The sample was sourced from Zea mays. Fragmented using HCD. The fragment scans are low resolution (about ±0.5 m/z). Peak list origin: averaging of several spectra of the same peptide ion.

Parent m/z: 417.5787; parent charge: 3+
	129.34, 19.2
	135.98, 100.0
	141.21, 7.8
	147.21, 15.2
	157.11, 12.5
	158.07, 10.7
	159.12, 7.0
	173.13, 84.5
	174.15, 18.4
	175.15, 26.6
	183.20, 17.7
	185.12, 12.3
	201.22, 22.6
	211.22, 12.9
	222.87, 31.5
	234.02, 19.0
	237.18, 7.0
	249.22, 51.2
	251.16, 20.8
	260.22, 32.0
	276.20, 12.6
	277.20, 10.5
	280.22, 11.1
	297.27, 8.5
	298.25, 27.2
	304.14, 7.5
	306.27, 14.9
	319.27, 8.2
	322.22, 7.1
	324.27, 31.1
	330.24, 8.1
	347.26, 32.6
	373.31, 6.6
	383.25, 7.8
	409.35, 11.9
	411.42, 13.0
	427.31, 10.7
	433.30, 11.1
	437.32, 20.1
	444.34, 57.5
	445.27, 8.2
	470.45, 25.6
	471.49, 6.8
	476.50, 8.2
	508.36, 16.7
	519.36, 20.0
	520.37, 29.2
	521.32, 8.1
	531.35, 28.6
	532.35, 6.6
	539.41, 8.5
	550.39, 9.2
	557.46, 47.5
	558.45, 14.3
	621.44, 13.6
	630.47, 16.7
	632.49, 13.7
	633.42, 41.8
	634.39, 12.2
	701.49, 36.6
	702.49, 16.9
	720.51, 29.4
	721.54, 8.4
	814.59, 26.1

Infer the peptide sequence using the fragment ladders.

Neutral precursor mass: 1249.714 Da, from m/z 417.5787 at charge 3+.

The y series goes from the C-terminus, and its starting value is water plus a proton (19.018):
y1 175.15: +156.13 = R
y2 276.20: +101.05 = T
y3 347.26: +71.06 = A
y4 444.34: +97.08 = P
y5 531.35: +87.01 = S
y6 630.47: +99.12 = V
y7 701.49: +71.02 = A
y8 814.59: +113.10 = L/I
Subtract the last y ion from the whole peptide (MH+): 436.13 = a gap, not read here

Stepping through the b ions from the N-terminus, beginning from a proton (1.007):
b2 201.22: +200.21 = maybe A + E, or C + P, or L/I + S, or T + V; order not shown
b4 437.32: +236.10 = maybe H + V; order not shown
b5 550.39: +113.07 = L/I
b6 621.44: +71.05 = A
b7 720.51: +99.07 = V

Result: <gap 200.21><gap 236.10>LAVSPATR, incomplete where a mass is shown. L = Leu or Ile.

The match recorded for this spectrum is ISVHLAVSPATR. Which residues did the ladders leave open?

200.21: IS, 200.116 by calculation
236.10: VH, 236.127 by calculation
The peptide's calculated mass is 1249.714 Da.

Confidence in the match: 99%
Fragment matches:
| m/z | ion |
|---|---|
| 173.13 | a2 |
| 444.34 | y4 |
| 701.49 | y7 |
| 347.26 | y3 |
| 222.87 | y4 2+ |
| 720.51 | b7 |
| 531.35 | y5 |
| 175.15 | y1 |
| 814.59 | y8 |
| 201.22 | b2 |
| 437.32 | b4 |
| 183.20 | b2-H2O |
| 702.49 | y7 M+1 |
| 630.47 | y6 |
| 621.44 | b6 |
| 276.20 | y2 |
| 409.35 | a4 |
| 427.31 | y4-NH3 |
| 550.39 | b5 |
| 721.54 | b7 M+1 |
| 476.50 | y9 2+ |
| 445.27 | y4 M+1 |
| 330.24 | y3-NH3 |